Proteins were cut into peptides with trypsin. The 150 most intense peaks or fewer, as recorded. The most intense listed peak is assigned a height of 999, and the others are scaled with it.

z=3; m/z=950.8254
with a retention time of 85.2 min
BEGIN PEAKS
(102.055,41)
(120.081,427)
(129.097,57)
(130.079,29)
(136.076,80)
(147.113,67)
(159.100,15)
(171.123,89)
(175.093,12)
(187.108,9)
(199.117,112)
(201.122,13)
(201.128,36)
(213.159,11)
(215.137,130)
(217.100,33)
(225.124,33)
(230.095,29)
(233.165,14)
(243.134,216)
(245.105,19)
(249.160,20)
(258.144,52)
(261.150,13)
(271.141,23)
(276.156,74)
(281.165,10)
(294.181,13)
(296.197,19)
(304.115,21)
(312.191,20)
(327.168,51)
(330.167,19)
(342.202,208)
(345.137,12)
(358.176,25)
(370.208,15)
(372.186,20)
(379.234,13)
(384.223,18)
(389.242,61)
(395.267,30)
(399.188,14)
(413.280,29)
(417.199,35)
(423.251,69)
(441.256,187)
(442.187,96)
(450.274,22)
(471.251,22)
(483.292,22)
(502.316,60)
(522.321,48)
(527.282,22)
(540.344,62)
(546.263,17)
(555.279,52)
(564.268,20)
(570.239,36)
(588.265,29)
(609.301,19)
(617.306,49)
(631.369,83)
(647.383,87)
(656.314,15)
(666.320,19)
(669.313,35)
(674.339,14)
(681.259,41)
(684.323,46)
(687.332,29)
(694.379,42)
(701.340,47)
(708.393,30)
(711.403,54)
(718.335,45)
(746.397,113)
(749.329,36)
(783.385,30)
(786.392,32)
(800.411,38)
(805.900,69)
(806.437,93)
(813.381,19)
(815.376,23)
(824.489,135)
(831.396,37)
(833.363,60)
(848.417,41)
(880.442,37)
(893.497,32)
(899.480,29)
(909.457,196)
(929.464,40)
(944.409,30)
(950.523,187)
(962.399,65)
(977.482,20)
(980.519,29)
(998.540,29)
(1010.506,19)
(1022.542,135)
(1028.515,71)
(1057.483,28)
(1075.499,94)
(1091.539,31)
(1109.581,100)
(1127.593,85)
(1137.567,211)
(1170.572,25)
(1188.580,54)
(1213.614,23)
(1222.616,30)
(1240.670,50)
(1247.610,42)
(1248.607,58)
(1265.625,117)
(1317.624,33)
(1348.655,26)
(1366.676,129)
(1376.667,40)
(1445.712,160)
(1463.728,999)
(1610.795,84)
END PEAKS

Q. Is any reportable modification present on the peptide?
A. None.

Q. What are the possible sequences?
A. ELVVVGNISSELFPTQDLYDELIEK
Probability correct: 98%

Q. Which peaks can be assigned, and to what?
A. 147.11 y1 +K, 276.16 y2 +E, 389.24 y3 +I, 631.37 y5 +EL, 746.40 y6 +D, 909.46 y7 +Y, 1022.54 y8 +L, 1137.57 y9 +D, 1265.63 y10 +Q, 1366.68 y11 +T, 1463.73 y12 +P, 1610.80 y13 +F, 805.90 y13++, 243.13 b2 +EL, 342.20 b3 +V, 540.34 b5 +VV, 711.40 b7 +GN, 824.49 b8 +I, 1127.59 b11 +SSE, 1240.67 b12 +L, 258.14 y2-H2O, 1247.61 y10-H2O, 1248.61 y10-NH3, 1348.66 y11-H2O, 1445.71 y12-H2O, 225.12 b2-H2O, 694.38 b7-NH3, 1109.58 b11-H2O, 102.06 a1, 215.14 a2, 201.12 int. IS, 213.16 int. LV, 271.14 int. VGN, 304.12 int. SSE, 327.17 int. PTQ, 330.17 int. SEL, 370.21 int. VVGN, 372.19 int. GNIS, 384.22 int. VGNI, 417.20 int. ISSE, 555.28 int. PTQDL, 120.08 imm(F), 136.08 imm(Y)